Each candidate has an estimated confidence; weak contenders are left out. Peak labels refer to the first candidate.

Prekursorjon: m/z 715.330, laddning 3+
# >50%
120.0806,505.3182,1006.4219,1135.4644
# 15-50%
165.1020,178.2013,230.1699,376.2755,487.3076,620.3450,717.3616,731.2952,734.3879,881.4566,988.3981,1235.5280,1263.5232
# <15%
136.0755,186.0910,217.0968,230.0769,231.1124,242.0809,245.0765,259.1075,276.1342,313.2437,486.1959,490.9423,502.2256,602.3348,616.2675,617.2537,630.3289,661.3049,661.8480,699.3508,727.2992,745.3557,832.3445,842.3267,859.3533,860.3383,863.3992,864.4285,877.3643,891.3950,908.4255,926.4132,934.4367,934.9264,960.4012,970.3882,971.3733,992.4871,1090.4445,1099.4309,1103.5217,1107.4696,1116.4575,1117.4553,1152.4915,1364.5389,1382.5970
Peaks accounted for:
F immonium: 120.0806
internal ND: 230.0769
whole tag: 230.1699
internal ED: 245.0765
b2-NH3: 259.1075
b2: 276.1342
y1: 376.2755
y2-H2O: 487.3076
internal DRTE: 502.2256
y2: 505.3182
y3-H2O: 602.3348
y3: 620.3450
b5: 661.3049
y4-NH3: 717.3616
y4: 734.3879
a7: 863.3992
y5-NH3: 864.4285
y5: 881.4566
b7: 891.3950
y13-NH3^2: 926.4132
y13^2: 934.9264
y6-NH3: 992.4871
b8: 1006.4219
a9: 1107.4696
b9-H2O: 1117.4553
b9: 1135.4644
a10: 1235.5280
b10: 1263.5232
Likeliest peptide: FQNDRTEDEQFNDEK[TMT6plex]
Assignment confidence: 0.99
Modified residues: a TMT 6/10/11-plex tag on K15; Formula: C87[13C]4H135N24[15N]O35; Monoisotopic mass: 2142.9657 Da; Matched intensity: 72%; Backbone bonds with an ion: 10 of 14; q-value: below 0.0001; Source protein: Calcium-binding protein 39 (Cab39, Q06138); Residues: 309-323; Taxon: Mus musculus; Precursor neutral mass: 2142.968 Da

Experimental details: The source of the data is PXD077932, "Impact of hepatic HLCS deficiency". Source species: Mus musculus. Recorded for this sample: run type: fraction series; material: liver; genotype: Hlcs floxed; time: 24 h fasted; tmt mix: eGFP-injected control and iCre-injected Hlcs liver knockout; fraction: 22. Proteolysis: trypsin. Setup: Orbitrap Fusion Lumos, HCD.